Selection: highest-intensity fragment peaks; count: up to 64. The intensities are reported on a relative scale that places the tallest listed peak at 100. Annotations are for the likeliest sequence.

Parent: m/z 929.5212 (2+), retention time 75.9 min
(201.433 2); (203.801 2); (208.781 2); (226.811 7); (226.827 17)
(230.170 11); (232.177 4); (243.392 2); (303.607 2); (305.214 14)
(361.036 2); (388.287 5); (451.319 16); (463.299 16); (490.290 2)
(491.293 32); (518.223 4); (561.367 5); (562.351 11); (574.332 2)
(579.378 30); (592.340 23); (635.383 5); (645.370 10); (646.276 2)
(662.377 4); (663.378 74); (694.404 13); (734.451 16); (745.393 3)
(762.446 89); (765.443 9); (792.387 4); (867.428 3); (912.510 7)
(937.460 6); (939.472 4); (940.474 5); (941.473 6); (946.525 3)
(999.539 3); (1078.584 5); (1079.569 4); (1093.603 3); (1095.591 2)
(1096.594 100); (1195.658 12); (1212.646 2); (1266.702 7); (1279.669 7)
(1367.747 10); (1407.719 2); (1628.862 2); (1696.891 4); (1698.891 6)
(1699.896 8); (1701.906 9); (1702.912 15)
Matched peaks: 305.214 = tag ion; 451.319 = y1; 463.299 = a1; 491.293 = b1; 518.223 = int(PSFAD); 561.367 = y2-H2O; 562.351 = y2-NH3; 574.332 = b2-H2O; 579.378 = y2; 592.340 = b2; 635.383 = a3; 645.370 = b3-H2O; 663.378 = b3; 694.404 = y3; 734.451 = a4; 762.446 = b4; 765.443 = y4; 912.510 = y5; 946.525 = b6; 999.539 = y6; 1078.584 = y7-H2O; 1079.569 = y7-NH3; 1093.603 = b7; 1096.594 = y7; 1195.658 = y8; 1266.702 = y9; 1279.669 = b9; 1367.747 = y10; 1407.719 = b10
Interpretation: (tmtpro)-WTAVPSFADQK(tmtpro)
Certainty: 0.99
Molecular formula: C74[13C]14H134N16[15N]4O23
Calculated mass: 1857.0282 Da
Precursor mass error: -0.2 ppm
Bonds covered: 10 of 10
Taxon: Bdellovibrio bacteriovorus
Measured neutral mass: 1857.028 Da
Order taken from the database: none

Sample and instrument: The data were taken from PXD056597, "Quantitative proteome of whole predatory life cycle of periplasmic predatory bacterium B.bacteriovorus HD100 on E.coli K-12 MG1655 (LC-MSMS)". organism=Bdellovibrio bacteriovorus HD100. Sample conditions: strain: HD100 and K-12 MG1655; material: cell pellet; genotype: wild type; medium: Ca/HEPES buffer. Digested with trypsin. The data come from Orbitrap Fusion Lumos.